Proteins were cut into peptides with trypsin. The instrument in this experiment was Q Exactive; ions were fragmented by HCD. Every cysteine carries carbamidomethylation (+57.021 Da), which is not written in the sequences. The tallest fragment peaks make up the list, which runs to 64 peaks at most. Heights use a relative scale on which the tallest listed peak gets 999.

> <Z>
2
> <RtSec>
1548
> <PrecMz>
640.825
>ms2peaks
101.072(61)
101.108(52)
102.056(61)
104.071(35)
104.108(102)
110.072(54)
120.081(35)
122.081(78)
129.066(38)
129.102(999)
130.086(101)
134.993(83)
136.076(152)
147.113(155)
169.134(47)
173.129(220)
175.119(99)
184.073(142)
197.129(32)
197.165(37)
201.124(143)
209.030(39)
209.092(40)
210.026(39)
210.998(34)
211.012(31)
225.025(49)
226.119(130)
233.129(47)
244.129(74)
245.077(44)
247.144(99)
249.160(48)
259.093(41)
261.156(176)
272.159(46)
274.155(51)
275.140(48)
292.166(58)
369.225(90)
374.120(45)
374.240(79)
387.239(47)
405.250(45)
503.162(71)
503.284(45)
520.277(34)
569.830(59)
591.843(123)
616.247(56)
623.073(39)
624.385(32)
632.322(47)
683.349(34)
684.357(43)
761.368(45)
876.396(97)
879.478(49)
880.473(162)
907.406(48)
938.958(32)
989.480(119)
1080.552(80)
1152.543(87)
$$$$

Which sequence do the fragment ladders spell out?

With a charge of 2+, the precursor at m/z 640.825 amounts to 1279.635 Da as a neutral molecule.

y series (read from the C-terminus; start 19.018, water plus a proton):
y1 147.113: +128.095 = K
y2 261.156: +114.043 = N
y3 374.240: +113.084 = L/I
y4 503.284: +129.044 = E
y5 632.322: +129.038 = E
y6 761.368: +129.046 = E
y7 876.396: +115.028 = D
y8 989.480: +113.084 = L/I
y9 1152.543: +163.063 = Y
Subtract the last y ion from the whole peptide (MH+): 128.10 = K

b series, reading in from the N-terminus, initial value a proton (1.007):
b2 292.166: +291.159 = a gap that fits K + Y (order open)
b3 405.250: +113.084 = L/I
b4 520.277: +115.027 = D
b? 907.406: +387.129 = a stretch of undetermined residues
Remainder from the last b ion to MH+ minus water: 355.23 = a stretch of undetermined residues

Matched to KYIDEEELNK, 1279.630 Da calc. Caveat: nothing in these steps tells L from I.

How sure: 0.99
Assignments:
- 147.113: y1
- 261.156: y2
- 374.240: y3
- 503.284: y4
- 632.322: y5
- 761.368: y6
- 876.396: y7
- 989.480: y8
- 1152.543: y9
- 292.166: b2
- 405.250: b3
- 520.277: b4
- 907.406: b7
- 129.102: y1-H2O
- 130.086: y1-NH3
- 244.129: y2-NH3
- 274.155: b2-H2O
- 275.140: b2-NH3
- 387.239: b3-H2O
- 101.108: a1
- 374.120: int DEE
- 503.162: int DEEE
- 102.056: imm E
- 136.076: imm Y